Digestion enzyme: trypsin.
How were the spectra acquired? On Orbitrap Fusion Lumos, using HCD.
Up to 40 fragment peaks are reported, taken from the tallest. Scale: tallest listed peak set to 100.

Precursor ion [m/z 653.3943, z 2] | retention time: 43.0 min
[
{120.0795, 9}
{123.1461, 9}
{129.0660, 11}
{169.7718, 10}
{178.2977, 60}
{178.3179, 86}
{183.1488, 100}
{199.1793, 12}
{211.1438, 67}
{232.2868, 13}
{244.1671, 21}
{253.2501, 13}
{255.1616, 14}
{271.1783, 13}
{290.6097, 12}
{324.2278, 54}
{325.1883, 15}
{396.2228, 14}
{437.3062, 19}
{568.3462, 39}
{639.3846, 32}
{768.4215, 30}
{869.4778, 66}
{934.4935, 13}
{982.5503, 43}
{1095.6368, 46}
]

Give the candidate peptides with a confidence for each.
PILLTEAPLNPK
Probability: 0.99
Close rivals: none in contention

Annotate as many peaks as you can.
183.1488 -> a2, 211.1438 -> b2, 869.4778 -> y8, 324.2278 -> b3, 1095.6368 -> y10, 982.5503 -> y9, 568.3462 -> y5, 639.3846 -> y6, 768.4215 -> y7, 244.1671 -> y2, 437.3062 -> b4, 325.1883 -> int. PLN, 396.2228 -> int. APLN